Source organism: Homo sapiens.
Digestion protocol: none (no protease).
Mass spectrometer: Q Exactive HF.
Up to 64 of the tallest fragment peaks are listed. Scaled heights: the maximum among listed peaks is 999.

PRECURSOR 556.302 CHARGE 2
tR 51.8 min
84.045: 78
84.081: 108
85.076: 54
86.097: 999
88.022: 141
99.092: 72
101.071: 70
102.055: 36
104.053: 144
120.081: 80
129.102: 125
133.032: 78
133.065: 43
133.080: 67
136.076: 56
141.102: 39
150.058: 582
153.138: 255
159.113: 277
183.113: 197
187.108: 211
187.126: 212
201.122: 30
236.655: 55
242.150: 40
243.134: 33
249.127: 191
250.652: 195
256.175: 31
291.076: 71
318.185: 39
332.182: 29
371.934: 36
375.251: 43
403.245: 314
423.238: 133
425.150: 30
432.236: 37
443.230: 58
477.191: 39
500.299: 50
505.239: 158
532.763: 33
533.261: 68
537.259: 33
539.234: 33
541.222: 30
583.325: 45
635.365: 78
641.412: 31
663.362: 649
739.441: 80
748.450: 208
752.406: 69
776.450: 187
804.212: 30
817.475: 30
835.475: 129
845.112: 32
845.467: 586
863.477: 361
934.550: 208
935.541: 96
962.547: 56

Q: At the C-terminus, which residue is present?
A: Methionine (M).

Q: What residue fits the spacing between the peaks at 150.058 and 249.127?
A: Difference 99.069, in line with valine (V) (residue mass 99.068).

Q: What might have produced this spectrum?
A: RVFPYISVM
Estimated confidence: firm

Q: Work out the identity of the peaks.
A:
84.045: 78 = n/a
84.081: 108 = n/a
85.076: 54 = n/a
86.097: 999 = Imm-L/I
88.022: 141 = n/a
99.092: 72 = n/a
101.071: 70 = n/a
102.055: 36 = n/a
104.053: 144 = Imm-M
120.081: 80 = Imm-F
129.102: 125 = n/a
133.032: 78 = n/a
133.065: 43 = n/a
133.080: 67 = n/a
136.076: 56 = Imm-Y
141.102: 39 = n/a
150.058: 582 = y1
153.138: 255 = n/a
159.113: 277 = internal-SV-CO
183.113: 197 = internal-IS-H2O
187.108: 211 = internal-SV
187.126: 212 = n/a
201.122: 30 = internal-IS
236.655: 55 = n/a
242.150: 40 = n/a
243.134: 33 = n/a
249.127: 191 = y2
250.652: 195 = b4(2+)
256.175: 31 = b2
291.076: 71 = n/a
318.185: 39 = n/a
332.182: 29 = b5(2+)
371.934: 36 = n/a
375.251: 43 = a3
403.245: 314 = b3
423.238: 133 = b7-H2O(2+)
425.150: 30 = n/a
432.236: 37 = b7(2+)
443.230: 58 = n/a
477.191: 39 = n/a
500.299: 50 = b4
505.239: 158 = n/a
532.763: 33 = n/a
533.261: 68 = n/a
537.259: 33 = n/a
539.234: 33 = n/a
541.222: 30 = n/a
583.325: 45 = n/a
635.365: 78 = a5
641.412: 31 = n/a
663.362: 649 = b5
739.441: 80 = n/a
748.450: 208 = a6
752.406: 69 = n/a
776.450: 187 = b6
804.212: 30 = n/a
817.475: 30 = n/a
835.475: 129 = n/a
845.112: 32 = n/a
845.467: 586 = b7-H2O
863.477: 361 = b7
934.550: 208 = a8
935.541: 96 = n/a
962.547: 56 = b8

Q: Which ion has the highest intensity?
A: It is Imm-L/I at m/z 86.097: the immonium ion of leucine or isoleucine.